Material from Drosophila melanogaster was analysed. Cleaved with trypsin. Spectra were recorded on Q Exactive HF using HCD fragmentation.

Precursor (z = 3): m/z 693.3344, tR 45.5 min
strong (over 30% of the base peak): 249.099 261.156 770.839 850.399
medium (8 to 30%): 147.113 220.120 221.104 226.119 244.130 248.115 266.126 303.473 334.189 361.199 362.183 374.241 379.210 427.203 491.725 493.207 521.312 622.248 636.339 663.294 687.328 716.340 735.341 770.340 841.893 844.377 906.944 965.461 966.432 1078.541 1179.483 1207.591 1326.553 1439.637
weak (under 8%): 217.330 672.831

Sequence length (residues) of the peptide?
17 amino acid residues.

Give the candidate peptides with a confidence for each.
QHIPEEHELDDVDFINK
Match confidence: almost certain

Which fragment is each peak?
| m/z | ion |
|---|---|
| 147.113 | y1 |
| 261.156 | y2 |
| 374.241 | y3 |
| 521.312 | y4 |
| 636.339 | y5 |
| 965.461 | y8 |
| 1078.541 | y9 |
| 1207.591 | y10 |
| 672.831 | y11(2+) |
| 850.399 | y14(2+) |
| 906.944 | y15(2+) |
| 266.126 | b2 |
| 379.210 | b3 |
| 244.130 | y2-17 |
| 841.893 | y14-17(2+) |
| 248.115 | b2-18 |
| 249.099 | b2-17 |
| 361.199 | b3-18 |
| 362.183 | b3-17 |
| 716.340 | b6-18 |
| 427.203 | b7-18(2+) |
| 491.725 | b8-18(2+) |
| 1326.553 | b11-17 |
| 663.294 | b11-18(2+) |
| 770.340 | b13-18(2+) |
| 770.839 | b13-17(2+) |
| 844.377 | b14-17(2+) |
| 687.328 | prec-18(3+) |
| 493.207 | int. PEEH |
| 622.248 | int. PEEHE |

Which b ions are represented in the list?
b2 and b3.